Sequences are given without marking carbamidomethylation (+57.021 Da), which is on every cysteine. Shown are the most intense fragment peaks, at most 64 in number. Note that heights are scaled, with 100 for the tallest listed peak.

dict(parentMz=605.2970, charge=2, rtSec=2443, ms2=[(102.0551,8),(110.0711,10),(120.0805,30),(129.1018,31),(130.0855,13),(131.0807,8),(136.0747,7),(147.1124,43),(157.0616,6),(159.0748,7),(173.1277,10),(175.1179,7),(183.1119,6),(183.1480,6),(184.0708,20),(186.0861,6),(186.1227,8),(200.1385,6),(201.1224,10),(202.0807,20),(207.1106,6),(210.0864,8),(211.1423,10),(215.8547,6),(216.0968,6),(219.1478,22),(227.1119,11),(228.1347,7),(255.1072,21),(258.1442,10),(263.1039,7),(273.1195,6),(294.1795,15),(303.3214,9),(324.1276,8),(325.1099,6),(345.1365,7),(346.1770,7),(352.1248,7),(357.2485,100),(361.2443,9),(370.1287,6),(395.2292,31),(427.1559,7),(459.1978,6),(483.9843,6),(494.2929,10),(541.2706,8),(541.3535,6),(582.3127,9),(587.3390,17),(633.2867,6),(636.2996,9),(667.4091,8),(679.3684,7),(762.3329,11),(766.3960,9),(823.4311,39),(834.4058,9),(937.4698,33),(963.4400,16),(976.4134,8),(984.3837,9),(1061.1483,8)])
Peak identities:
147.1124  y1
823.4311  y8
937.4698  y9
129.1018  y1-H2O
395.2292  y3
120.0805  imm F
255.1072  b4-H2O
184.0708  b3-H2O
202.0807  b3
294.1795  y2
130.0855  y1-NH3
494.2929  y4
766.3960  y7
679.3684  y6
427.1559  b6-NH3
273.1195  b4
216.0968  int. GSA
370.1287  b5-NH3
Candidate sequences:
1. GGSANGSNAVTFK: 0.99
Molecular formula: C50H80N16O19
Theoretical neutral mass: 1208.5786 Da
Share of listed intensity explained: 42%
Measured neutral mass: 1208.579 Da
Stretches of unproven order: G1-S3, N8-A9

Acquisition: Digestion protease: trypsin. Fragmentation method: HCD.